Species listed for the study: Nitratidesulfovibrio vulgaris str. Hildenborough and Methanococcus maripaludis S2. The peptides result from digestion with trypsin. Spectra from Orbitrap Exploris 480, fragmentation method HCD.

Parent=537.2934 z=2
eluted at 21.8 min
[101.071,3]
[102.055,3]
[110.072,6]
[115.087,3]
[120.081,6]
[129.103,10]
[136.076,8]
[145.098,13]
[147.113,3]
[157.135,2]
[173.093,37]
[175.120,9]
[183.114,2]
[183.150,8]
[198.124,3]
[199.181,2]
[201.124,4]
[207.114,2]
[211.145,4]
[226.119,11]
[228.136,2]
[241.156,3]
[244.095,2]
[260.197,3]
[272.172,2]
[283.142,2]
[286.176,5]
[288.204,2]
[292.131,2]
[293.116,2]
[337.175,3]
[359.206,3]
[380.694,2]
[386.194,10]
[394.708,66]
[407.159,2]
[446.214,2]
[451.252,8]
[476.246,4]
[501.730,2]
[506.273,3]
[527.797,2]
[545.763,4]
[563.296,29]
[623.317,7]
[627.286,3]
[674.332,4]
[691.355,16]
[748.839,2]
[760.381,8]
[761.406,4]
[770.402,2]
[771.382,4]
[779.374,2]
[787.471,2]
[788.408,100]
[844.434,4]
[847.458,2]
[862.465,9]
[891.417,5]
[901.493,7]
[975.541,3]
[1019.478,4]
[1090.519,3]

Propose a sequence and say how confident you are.
TALPQGFSPR (prob. 99%)

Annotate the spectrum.
mz,ion
788.408,y7+
394.708,y7++
173.093,b2+
563.296,y5+
691.355,y6+
145.098,a2+
226.119,int PQ
386.194,y7-NH3++
175.120,y1+
451.252,y8++
183.150,int LP-CO
901.493,y8+
120.081,Imm-F
286.176,b3+
674.332,y6-NH3+
771.382,y7-NH3+
211.145,int LP
337.175,y6-H2O++
101.071,Imm-Q
506.273,y4+
198.124,int PQ-CO
359.206,y3+
283.142,int PQG
272.172,y2+
292.131,int GFS
770.402,y7-H2O+